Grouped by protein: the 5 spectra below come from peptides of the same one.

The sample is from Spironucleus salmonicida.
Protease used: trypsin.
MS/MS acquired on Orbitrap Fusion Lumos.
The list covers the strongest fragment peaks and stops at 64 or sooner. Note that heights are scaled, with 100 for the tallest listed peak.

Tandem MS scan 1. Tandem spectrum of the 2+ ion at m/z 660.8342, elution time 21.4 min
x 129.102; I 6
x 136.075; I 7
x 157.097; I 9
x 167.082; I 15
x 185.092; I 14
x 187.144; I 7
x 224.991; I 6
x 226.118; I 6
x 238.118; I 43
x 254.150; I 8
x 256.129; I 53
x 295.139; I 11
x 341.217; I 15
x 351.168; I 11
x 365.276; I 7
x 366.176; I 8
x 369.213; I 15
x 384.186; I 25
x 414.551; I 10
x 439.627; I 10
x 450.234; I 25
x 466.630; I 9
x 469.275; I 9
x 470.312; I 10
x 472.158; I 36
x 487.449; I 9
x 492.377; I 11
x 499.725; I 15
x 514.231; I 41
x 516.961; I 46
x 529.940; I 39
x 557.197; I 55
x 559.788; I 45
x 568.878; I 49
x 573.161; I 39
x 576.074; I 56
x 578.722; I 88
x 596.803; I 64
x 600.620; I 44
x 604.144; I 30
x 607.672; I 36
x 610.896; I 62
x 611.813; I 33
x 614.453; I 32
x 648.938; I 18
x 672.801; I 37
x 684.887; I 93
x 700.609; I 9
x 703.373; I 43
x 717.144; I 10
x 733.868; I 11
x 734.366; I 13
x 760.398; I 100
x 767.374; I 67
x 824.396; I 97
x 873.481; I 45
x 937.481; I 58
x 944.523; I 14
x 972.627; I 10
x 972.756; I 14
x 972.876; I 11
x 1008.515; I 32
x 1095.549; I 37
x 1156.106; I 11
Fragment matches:
- y3, 351.168
- y4, 514.231
- y7, 767.374
- y8, 824.396
- y9, 937.481
- y10, 1008.515
- y11, 1095.549
- y12^2, 596.803
- b3, 226.118
- b5, 384.186
- y1-18, 129.102
- y4-64, 450.234
- y7-64, 703.373
- y8-64, 760.398
- y9-64, 873.481
- y10-64, 944.523
- b4-18, 295.139
- b5-18, 366.176
- int. APS-18, 238.118
- int. PGV, 254.150
- int. APS, 256.129
- int. PSAL, 369.213
- imm(Y), 136.075
Ranked matches: {"GAPSALGPGVYGM[Oxidation]K": "99%"}

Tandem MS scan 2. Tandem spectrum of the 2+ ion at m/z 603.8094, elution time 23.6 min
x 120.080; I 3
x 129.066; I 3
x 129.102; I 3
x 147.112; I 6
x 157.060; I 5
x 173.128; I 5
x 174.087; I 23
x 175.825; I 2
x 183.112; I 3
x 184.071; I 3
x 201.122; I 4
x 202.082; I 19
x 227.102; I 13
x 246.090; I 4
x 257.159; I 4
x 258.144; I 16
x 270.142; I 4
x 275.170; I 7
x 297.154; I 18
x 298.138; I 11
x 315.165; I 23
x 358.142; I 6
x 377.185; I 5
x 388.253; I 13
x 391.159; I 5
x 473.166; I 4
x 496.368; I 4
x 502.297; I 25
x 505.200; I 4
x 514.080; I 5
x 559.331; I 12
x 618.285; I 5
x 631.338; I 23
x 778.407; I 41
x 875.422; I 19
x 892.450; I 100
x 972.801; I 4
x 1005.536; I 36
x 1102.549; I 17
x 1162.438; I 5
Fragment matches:
- y1, 147.112
- y2, 275.170
- y3, 388.253
- y4, 502.297
- y5, 631.338
- y6, 778.407
- y7, 892.450
- y8, 1005.536
- b2, 202.082
- b3, 315.165
- y1-18, 129.102
- y2-18, 257.159
- y2-17, 258.144
- y7-17, 875.422
- b2-18, 184.071
- b3-18, 297.154
- b3-17, 298.138
- a2, 174.087
- int. SL-28, 173.128
- int. SL-18, 183.112
- int. SL, 201.122
- int. NFE, 391.159
- int. NFEN, 505.200
- imm(F), 120.080
Ranked matches: {"NSLNFENLQK": "99%"}

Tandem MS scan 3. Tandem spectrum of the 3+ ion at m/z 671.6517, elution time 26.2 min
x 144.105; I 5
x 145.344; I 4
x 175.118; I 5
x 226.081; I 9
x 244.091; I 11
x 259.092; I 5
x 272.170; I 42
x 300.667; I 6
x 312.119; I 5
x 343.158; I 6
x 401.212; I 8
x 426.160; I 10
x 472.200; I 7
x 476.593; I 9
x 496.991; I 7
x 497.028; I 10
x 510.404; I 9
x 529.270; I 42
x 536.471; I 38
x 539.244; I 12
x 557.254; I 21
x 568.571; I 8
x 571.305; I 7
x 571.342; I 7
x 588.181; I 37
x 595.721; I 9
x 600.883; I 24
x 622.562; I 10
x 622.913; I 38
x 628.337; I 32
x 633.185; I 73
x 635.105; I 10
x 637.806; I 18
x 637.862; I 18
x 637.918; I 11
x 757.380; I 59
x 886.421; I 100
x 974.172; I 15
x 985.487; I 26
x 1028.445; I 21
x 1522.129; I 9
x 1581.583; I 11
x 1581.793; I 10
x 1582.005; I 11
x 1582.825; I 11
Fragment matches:
- y1, 175.118
- y2, 272.170
- y3, 401.212
- y4, 529.270
- y5, 628.337
- y6, 757.380
- y7, 886.421
- y8, 985.487
- b5, 557.254
- b9, 1028.445
- b3-18, 312.119
- b4-18, 426.160
- b5-18, 539.244
- int. EN-18, 226.081
- int. EN, 244.091
- int. EE, 259.092
- int. VEN, 343.158
- int. VENE, 472.200
Ranked matches: {"EAENIVENEVEEVQEPR": "99%"}

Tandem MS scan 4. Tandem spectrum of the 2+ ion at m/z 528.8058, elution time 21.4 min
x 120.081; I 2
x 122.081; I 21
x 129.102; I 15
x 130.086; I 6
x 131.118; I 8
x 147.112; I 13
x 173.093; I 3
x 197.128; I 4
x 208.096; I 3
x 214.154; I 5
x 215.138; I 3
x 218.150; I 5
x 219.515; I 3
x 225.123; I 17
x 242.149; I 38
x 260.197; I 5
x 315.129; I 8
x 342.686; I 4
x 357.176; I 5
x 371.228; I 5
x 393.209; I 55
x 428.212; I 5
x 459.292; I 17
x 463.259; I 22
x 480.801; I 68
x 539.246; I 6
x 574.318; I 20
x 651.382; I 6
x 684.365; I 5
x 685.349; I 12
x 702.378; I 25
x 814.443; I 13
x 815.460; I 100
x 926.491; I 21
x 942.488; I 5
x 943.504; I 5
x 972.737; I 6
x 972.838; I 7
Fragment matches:
- y1, 147.112
- y2, 260.197
- y4, 459.292
- y5, 574.318
- y6, 702.378
- y7, 815.460
- b2, 242.149
- y1-18, 129.102
- y1-17, 130.086
- y3-17, 371.228
- y6-18, 684.365
- y6-17, 685.349
- y6-18^2, 342.686
- y8-17, 926.491
- y8-18^2, 463.259
- b2-17, 225.123
- a2, 214.154
- int. QDA, 315.129
- int. LQD, 357.176
- int. LQDA, 428.212
Ranked matches: {"IQLQDAQIK": "99%"}

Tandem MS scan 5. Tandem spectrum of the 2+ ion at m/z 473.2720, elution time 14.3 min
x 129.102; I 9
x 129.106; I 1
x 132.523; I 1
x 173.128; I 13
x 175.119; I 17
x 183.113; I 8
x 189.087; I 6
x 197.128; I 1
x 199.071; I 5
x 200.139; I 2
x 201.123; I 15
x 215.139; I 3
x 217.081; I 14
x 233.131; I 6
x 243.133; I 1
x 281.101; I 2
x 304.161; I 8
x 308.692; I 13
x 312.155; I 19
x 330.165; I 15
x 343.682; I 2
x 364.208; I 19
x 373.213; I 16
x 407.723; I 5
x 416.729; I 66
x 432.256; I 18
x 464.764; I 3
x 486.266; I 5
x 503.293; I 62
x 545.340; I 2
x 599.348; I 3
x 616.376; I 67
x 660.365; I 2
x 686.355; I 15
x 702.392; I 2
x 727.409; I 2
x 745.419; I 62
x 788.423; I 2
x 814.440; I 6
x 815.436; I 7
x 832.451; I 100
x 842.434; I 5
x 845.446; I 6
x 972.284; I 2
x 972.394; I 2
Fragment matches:
- y1, 175.119
- y2, 304.161
- y3, 432.256
- y4, 503.293
- y5, 616.376
- y5^2, 308.692
- y6, 745.419
- y6^2, 373.213
- y7, 832.451
- y7^2, 416.729
- b2, 201.123
- b3, 330.165
- y4-17, 486.266
- y5-17, 599.348
- y6-18, 727.409
- y6-18^2, 364.208
- y7-18, 814.440
- y7-18^2, 407.723
- b2-18, 183.113
- b3-18, 312.155
- a2, 173.128
- int. SE-28, 189.087
- int. SE-18, 199.071
- int. AK, 200.139
- int. EI-28, 215.139
- int. SE, 217.081
- int. EI, 243.133
Ranked matches: {"ISEIAKER": "99%"}

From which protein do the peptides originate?
Uncharacterized protein (SS50377_17121, V6LF84).